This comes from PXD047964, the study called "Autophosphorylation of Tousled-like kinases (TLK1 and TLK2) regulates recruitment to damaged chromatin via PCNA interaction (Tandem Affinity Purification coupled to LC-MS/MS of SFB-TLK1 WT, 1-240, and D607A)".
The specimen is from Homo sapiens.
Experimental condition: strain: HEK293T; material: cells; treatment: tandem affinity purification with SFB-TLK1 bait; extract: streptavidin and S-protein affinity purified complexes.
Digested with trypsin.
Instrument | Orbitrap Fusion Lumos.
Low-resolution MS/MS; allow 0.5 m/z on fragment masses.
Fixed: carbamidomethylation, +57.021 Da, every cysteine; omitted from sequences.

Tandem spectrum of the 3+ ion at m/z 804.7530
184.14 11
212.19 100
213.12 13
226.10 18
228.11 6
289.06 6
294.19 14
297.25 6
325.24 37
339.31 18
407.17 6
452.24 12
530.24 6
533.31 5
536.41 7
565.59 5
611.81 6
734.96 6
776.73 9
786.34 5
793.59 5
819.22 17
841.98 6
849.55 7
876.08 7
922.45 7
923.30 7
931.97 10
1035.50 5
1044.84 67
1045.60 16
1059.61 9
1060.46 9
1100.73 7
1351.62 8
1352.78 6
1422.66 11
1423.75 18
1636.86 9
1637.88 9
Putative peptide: PNLPQLLTLAEYHEQEEIFK - 99%
Modified residues: none
Formula: C111H170N26O34
Calculated mass: 2411.2373 Da
Mass error: -0.0 ppm
Share of listed intensity explained: 70%
Order not fixed by the main ion series: P1-N2, P4-Q5, T8-L9, Q15-E16, E17-I18, F19-K20
Peak assignments: 294.19 y2; 536.41 y4; 793.59 y6; 922.45 y7; 1059.61 y8; 530.24 y8 2+; 611.81 y9 2+; 1351.62 y10; 1422.66 y11; 1636.86 y13; 819.22 y13 2+; 931.97 y15 2+; 1044.84 y17 2+; 212.19 b2; 325.24 b3; 1060.46 b18 2+; 1035.50 y17-H2O 2+; 533.31 b5-NH3; 184.14 a2; 297.25 a3; 849.55 a8; 1352.78 y10 13C; 1637.88 y13 13C